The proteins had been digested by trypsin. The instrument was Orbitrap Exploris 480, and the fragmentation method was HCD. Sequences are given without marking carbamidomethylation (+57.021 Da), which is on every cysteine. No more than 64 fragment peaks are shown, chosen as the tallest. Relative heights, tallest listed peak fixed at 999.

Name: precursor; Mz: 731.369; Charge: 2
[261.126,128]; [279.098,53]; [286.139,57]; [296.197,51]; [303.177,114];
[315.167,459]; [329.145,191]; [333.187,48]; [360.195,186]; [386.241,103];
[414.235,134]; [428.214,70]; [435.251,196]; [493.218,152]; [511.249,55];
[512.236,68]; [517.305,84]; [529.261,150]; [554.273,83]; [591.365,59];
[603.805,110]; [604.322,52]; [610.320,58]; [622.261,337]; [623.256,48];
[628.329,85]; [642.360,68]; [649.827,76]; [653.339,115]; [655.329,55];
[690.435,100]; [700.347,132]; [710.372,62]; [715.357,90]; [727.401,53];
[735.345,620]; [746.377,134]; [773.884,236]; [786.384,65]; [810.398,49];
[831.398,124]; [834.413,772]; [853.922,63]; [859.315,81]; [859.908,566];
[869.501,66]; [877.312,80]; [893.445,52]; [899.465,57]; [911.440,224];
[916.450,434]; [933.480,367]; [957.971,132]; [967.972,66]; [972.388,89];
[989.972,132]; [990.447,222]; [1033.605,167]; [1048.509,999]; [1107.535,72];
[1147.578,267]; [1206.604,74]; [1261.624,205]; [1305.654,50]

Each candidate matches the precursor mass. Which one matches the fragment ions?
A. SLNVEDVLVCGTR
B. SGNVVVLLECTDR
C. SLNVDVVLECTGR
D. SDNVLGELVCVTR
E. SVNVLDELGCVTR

Answer C: SLNVDVVLECTGR.

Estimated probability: 0.99
Matched peaks: [(1048.509, "y9"), (834.413, "y7"), (735.345, "y6"), (315.167, "b3"), (916.450, "y8-NH3"), (933.480, "y8"), (622.261, "y5"), (1147.578, "y10"), (1261.624, "y11"), (329.145, "internal NVD"), (493.218, "y4"), (529.261, "b5"), (414.235, "b4"), (386.241, "a4"), (628.329, "b6"), (428.214, "internal NVDV"), (512.236, "b5-NH3"), (710.372, "b7-NH3"), (610.320, "b6-H2O"), (511.249, "b5-H2O"), (727.401, "b7"), (333.187, "y3")]